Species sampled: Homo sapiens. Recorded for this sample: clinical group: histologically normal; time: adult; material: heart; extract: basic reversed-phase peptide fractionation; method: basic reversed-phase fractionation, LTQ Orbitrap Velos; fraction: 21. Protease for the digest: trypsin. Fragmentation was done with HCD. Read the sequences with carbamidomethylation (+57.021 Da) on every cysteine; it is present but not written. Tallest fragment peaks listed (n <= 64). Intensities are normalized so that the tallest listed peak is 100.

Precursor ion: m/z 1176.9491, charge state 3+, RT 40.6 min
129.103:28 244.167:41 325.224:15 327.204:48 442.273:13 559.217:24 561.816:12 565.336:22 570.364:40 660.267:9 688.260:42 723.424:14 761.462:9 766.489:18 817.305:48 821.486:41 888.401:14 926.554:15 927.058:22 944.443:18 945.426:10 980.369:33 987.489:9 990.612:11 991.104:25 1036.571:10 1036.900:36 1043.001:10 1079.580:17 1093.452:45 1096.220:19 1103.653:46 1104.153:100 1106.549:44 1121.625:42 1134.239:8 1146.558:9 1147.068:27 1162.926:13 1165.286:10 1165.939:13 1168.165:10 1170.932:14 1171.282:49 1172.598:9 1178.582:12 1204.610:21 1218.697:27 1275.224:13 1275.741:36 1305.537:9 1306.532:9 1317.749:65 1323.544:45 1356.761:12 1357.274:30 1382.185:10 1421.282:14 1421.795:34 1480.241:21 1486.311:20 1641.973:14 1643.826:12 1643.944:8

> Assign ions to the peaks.
- 129.103: y(1)-H2O
- 244.167: y(2)
- 325.224: internal-PVK
- 327.204: internal-PTK
- 559.217: b(4)
- 565.336: internal-PEKPI
- 570.364: y(5)
- 660.267: a(5)
- 688.260: b(5)
- 723.424: y(13)++
- 766.489: y(7)
- 817.305: b(6)
- 821.486: y(15)++
- 926.554: y(17)++
- 927.058: y(17)++ isotope
- 944.443: b(15)++
- 980.369: b(7)
- 990.612: y(18)++
- 1036.571: y(27)+++
- 1036.900: y(27)+++ isotope
- 1079.580: y(28)+++
- 1093.452: b(8)
- 1103.653: y(20)++
- 1104.153: y(20)++ isotope
- 1106.549: b(18)++
- 1121.625: y(10)
- 1146.558: b(19)-NH3++
- 1168.165: y(21)++
- 1171.282: p-NH3+++
- 1204.610: b(20)++
- 1218.697: y(22)++
- 1305.537: b(10)-H2O
- 1306.532: b(10)-H2O isotope
- 1317.749: y(12)
- 1323.544: b(10)
- 1356.761: y(24)++
- 1357.274: y(24)++ isotope
- 1382.185: b(23)++
- 1421.282: y(25)++
- 1421.795: y(25)++ isotope
- 1480.241: b(25)++
- 1641.973: y(15)

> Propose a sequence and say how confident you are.
YEEHEEYITEPEKPIPVKPVPEEPVPTKPK
Conf.: 99%